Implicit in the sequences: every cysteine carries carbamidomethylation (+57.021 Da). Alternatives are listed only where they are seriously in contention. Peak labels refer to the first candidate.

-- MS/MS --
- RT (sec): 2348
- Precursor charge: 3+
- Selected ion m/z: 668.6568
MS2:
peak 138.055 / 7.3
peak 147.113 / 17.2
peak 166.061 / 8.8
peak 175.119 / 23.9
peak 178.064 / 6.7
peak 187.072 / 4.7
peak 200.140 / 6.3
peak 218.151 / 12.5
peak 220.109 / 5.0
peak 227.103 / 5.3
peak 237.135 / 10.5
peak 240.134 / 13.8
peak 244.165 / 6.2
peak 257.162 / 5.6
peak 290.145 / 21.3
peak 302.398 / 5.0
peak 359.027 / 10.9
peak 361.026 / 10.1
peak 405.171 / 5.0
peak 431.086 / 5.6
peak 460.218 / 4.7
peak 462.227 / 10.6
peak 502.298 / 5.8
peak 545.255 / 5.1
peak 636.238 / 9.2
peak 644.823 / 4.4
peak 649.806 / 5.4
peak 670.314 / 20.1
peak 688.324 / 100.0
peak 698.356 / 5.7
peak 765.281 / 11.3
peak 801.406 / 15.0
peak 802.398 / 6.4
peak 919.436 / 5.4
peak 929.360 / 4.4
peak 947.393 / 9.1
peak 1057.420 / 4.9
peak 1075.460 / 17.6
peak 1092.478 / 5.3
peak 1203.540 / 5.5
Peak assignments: 175.119 (y1) | 290.145 (y2) | 462.227 (y4) | 688.324 (y6) | 801.406 (y7) | 200.140 (b2) | 545.255 (b5) | 947.393 (b9) | 1075.460 (b10) | 1203.540 (b11) | 670.314 (y6-H2O) | 649.806 (b12-H2O++) | 187.072 (internal EG) | 227.103 (internal PE) | 257.162 (internal QK)
Candidates, best first: {"KATEDEGSEQKIPEATN[Deamidated]R": "99%"}
Precursor error: +2.1 ppm
Matched intensity: 57%
Bonds covered: 9 of 17
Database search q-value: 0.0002
Source protein: Antithrombin-III (SERPINC1, P01008)
Species: Homo sapiens
Observed mass: 2002.949 Da
Order not shown by the fragments: K1-A2, T3-D5, E6-E9, P13-E14, A15-T16

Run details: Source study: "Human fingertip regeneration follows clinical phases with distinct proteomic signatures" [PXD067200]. The specimen is from Homo sapiens. Sample conditions: material: wound fluid; clinical group: fingertip amputation wound; treatment: silicone finger cap. Cleavage enzyme: trypsin. Recorded on Q Exactive HF.